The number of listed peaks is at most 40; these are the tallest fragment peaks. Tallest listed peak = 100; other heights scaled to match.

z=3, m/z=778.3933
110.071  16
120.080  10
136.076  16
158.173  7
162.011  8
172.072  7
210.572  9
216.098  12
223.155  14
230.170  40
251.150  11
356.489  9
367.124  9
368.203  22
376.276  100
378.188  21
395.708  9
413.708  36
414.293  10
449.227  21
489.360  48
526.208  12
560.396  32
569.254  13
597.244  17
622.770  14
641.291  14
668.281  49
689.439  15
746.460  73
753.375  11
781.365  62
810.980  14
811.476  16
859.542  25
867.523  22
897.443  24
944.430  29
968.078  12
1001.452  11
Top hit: HIDC(+57.02)AAIYGNETEIGEALK(+229.16) - 99%
Modified residues: carbamidomethylation on C4 and a TMT 6/10/11-plex tag on K19
Elemental formula: C98[13C]4H162N25[15N]O34S
Calculated monoisotopic mass: 2332.1572 Da
Explained intensity: 68%
Bonds covered: 14 of 18
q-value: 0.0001
Species: Felis catus
Observed mass: 2332.158 Da
Residues the ladder does not order: H1-I2, D3-C4, N10-E11, T12-E13
Ion assignments: y(1) 376.28, y(2) 489.36, y(3) 560.40, y(4) 689.44, y(5) 746.46, y(6) 859.54, b(2) 251.15, b(4) 526.21, b(5) 597.24, b(6) 668.28, b(7) 781.37, b(8) 944.43, b(9) 1001.45, b(11)^2 622.77, a(2) 223.16, a(5) 569.25, a(7) 753.38, internal-GN 172.07, immonium H 110.07, immonium Y 136.08, cleaved tag 230.17

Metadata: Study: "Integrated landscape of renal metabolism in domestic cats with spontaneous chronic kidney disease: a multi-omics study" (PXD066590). Organism of origin: Felis catus. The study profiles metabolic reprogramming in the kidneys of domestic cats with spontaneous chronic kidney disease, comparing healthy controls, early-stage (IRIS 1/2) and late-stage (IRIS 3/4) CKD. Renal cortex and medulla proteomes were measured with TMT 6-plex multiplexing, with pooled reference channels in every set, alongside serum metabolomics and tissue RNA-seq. Recorded for this sample: material: kidney medulla. The peptides result from digestion with trypsin. Instrument for these spectra: Orbitrap Fusion Lumos.